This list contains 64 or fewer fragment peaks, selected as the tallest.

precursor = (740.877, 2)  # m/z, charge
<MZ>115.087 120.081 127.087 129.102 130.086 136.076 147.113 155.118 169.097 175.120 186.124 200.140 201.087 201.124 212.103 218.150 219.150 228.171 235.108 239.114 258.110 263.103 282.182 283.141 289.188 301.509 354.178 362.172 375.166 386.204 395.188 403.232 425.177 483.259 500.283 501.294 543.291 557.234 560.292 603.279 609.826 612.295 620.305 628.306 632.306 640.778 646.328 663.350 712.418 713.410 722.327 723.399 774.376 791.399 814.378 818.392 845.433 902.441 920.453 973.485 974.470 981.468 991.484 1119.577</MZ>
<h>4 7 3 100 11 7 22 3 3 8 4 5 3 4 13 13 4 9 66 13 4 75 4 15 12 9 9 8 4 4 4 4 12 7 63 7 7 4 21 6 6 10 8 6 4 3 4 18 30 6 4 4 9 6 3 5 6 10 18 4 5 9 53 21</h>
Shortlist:
#1 DFVKAEQYPNAAK [99%]
Elemental formula: C67H101N17O21; Bond coverage: 11 of 12; From protein: Inosine-5'-monophosphate dehydrogenase (guaB, A0ABY6IA49); Location: 206-218; Taxon: Streptomyces peucetius; Measured neutral mass: 1479.739 Da; Residues the ladder does not order: D1-F2
Fragment assignments: y1 147.113, y2 218.150, y3 289.188, y4 403.232, y5 500.283, y6 663.350, y7 791.399, y8 920.453, y9 991.484, y10 1119.577, y10^2+ 560.292, y11^2+ 609.826, b2 263.103, b3 362.172, b7 818.392, b8 981.468, b11^2+ 632.306, y1-H2O 129.102, y1-NH3 130.086, y2-H2O 200.140, y2-NH3 201.124, y4-NH3 386.204, y5-NH3 483.259, y6-NH3 646.328, y7-NH3 774.376, y8-H2O 902.441, y9-H2O 973.485, y9-NH3 974.470, b5-H2O 543.291, a2 235.108, int(AE) 201.087, int(PN) 212.103, int(VK) 228.171, int(EQ) 258.110, int(PNA) 283.141, int(PNAA) 354.178, int(YPN) 375.166, imm(F) 120.081, imm(Y) 136.076

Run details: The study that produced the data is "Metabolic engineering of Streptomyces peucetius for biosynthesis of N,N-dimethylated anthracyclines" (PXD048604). The sample was prepared from Streptomyces peucetius subsp. caesius. Proteolysis was carried out with trypsin. Peptides were fragmented with HCD and the spectra were recorded on Q Exactive HF.